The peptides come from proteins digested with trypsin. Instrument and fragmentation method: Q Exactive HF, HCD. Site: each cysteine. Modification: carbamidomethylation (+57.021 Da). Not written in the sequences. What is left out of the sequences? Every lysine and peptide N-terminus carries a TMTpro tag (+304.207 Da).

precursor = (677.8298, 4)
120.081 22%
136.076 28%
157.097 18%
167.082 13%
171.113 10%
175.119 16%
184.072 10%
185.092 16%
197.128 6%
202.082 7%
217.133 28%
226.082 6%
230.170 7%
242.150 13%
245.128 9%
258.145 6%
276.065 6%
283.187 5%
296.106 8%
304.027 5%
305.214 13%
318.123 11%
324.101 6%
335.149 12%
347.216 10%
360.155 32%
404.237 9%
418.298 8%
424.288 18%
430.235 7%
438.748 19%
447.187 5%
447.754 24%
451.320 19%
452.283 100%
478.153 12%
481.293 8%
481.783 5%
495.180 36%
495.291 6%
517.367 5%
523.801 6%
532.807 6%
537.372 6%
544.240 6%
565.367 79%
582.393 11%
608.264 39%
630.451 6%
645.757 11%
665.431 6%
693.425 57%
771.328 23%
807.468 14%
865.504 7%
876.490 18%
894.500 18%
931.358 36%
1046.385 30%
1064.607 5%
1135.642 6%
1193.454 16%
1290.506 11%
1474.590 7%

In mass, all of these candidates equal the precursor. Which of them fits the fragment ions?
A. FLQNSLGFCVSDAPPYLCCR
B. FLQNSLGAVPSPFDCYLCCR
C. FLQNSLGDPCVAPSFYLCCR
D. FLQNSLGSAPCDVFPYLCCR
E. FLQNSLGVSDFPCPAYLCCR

Selected: B, FLQNSLGAVPSPFDCYLCCR. The b and y ions that match come to 11 for A, 18 for B, 11 for C, 11 for D and 11 for E.

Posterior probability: 0.99
Peak assignments: 120.08 (imm(F)), 136.08 (imm(Y)), 157.10 (internal PS-CO), 167.08 (internal PS-H2O), 171.11 (internal LG), 175.12 (y1+), 184.07 (internal NS-H2O), 185.09 (internal PS), 197.13 (internal VP), 202.08 (internal NS), 217.13 (internal PF-CO), 242.15 (internal LQ), 245.13 (internal PF), 258.15 (internal SLG), 276.07 (internal DC), 296.11 (internal CY-CO), 305.21 (whole tag), 318.12 (y2-NH3+), 324.10 (internal CY), 335.15 (y2+), 360.16 (internal PFD), 424.29 (a1+), 447.19 (internal SPFD), 452.28 (b1+), 478.15 (y3-NH3+), 495.18 (y3+), 537.37 (a2+), 544.24 (internal PSPFD), 565.37 (b2+), 608.26 (y4+), 645.76 (y9++), 665.43 (a3+), 693.43 (b3+), 771.33 (y5+), 807.47 (b4+), 876.49 (b5-H2O+), 894.50 (b5+), 931.36 (y6+), 1046.39 (y7+), 1064.61 (b7+), 1135.64 (b8+), 1193.45 (y8+), 1290.51 (y9+), 1474.59 (y11+)